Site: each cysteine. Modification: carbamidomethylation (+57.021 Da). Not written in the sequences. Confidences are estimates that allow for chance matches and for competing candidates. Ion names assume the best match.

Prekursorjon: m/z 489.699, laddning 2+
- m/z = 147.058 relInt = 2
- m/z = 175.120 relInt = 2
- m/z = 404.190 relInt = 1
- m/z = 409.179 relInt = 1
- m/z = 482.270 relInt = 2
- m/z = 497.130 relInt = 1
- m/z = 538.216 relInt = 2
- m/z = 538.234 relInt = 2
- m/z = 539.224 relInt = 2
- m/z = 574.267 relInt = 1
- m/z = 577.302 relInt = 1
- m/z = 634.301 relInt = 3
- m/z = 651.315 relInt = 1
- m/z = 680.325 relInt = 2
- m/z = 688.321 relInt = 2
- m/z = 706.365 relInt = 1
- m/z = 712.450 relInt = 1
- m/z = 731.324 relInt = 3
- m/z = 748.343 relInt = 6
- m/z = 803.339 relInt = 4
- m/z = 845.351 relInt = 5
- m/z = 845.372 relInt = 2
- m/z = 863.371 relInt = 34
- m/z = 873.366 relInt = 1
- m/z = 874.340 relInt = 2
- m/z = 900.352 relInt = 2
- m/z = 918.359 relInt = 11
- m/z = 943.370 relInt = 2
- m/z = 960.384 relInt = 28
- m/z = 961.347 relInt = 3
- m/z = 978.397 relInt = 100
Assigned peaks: no assignments
Peptide call: no confident match

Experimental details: Species in the dataset: Pan troglodytes and Pongo pygmaeus. Conditions of this sample: material: seminal plasma. Cleavage enzyme: trypsin. The measurements were made on Orbitrap Fusion.